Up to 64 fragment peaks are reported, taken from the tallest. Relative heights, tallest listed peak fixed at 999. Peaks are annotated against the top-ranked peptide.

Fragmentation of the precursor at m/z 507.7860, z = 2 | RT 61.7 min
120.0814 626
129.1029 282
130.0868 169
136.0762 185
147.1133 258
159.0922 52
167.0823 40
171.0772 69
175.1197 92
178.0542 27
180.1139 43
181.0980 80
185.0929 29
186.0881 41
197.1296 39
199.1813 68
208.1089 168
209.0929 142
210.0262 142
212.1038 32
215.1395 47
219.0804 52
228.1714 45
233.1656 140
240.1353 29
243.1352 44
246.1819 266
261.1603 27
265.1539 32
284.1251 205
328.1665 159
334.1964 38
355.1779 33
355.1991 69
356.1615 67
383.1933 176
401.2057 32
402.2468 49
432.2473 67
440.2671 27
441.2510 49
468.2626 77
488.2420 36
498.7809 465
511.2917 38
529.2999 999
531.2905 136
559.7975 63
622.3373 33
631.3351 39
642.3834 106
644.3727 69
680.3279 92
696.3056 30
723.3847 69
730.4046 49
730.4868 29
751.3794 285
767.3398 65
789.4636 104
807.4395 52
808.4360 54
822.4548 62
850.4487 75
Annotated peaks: 120.0814 imm F, 129.1029 y1-18, 130.0868 y1-17, 147.1133 y1, 208.1089 b2-18, 209.0929 b2-17, 228.1714 y2-18, 233.1656 int(FL-28), 246.1819 y2, 261.1603 int(FL), 265.1539 y5^2+, 284.1251 int(PGE), 355.1779 b3-18, 356.1615 b3-17, 383.1933 int(PGEV), 432.2473 y4, 468.2626 b4-18, 498.7809 prec-18^2+, 511.2917 y5-18, 529.2999 y5, 622.3373 b6-18, 642.3834 y6, 751.3794 b7-18, 850.4487 b8-18
Peptide candidates:
1. QPFLPGEVK	secure
PTMs: none; Formula: C48H75N11O13; Monoisotopic mass: 1013.5546 Da; Precursor mass error: +2.8 ppm; Share of listed intensity explained: 66%; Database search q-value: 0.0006; Measured neutral mass: 1013.557 Da; Stretches of unproven order: Q1-F3, G6-E7

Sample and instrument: Organism(s): Homo sapiens. Sample details: strain: A375 melanoma cell line; material: cells; extract: streptavidin enrichment of biotinylated proteins. The proteins underwent trypsin digestion. Tandem mass spectra were obtained on Q Exactive by means of HCD fragmentation.